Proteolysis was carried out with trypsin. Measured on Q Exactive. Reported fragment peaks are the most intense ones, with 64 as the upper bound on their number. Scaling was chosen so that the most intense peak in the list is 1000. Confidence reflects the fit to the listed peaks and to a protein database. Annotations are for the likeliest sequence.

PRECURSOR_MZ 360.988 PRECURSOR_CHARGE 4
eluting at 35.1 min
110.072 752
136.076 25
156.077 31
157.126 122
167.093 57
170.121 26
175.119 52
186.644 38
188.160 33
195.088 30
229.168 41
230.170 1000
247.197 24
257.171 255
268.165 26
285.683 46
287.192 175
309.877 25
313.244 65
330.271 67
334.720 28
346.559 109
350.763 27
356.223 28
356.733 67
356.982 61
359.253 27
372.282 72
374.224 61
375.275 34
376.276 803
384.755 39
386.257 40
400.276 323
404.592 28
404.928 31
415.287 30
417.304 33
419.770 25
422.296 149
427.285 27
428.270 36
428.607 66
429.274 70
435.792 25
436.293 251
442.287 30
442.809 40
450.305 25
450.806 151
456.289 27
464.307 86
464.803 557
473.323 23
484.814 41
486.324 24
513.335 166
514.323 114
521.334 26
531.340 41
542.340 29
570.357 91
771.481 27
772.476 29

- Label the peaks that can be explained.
  y1 376.276 | y2 513.335 | y2^2+ 257.171 | y3 570.357 | y3^2+ 285.683 | y4^2+ 464.307 | y4^3+ 309.877 | y5^2+ 521.334 | b1 287.192 | b2 400.276 | b3 514.323 | b4^2+ 436.293 | b5^2+ 464.803 | y1-17 359.253 | b4-18^2+ 427.285 | b5-17^2+ 456.289 | a2 372.282 | a3 486.324 | p-17^4+ 356.733 | internal-GH-28 167.093 | internal-GH 195.088 | internal-K(+229.16)G 415.287 | immonium H 110.072 | intact tag 230.170 | p-17^4+ isotope 356.982

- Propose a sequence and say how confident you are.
  (+229.16)-GLNK(+229.16)GHK(+229.16) - 99%

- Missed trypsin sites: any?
  The peptide has 1, after K4.

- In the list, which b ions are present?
  b1, b2, b3, b4 and b5.

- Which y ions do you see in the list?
  y1, y2, y3, y4 and y5.

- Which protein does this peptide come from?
  Large ribosomal subunit protein eL36 (Rpl36, P47964), residues 10 to 16.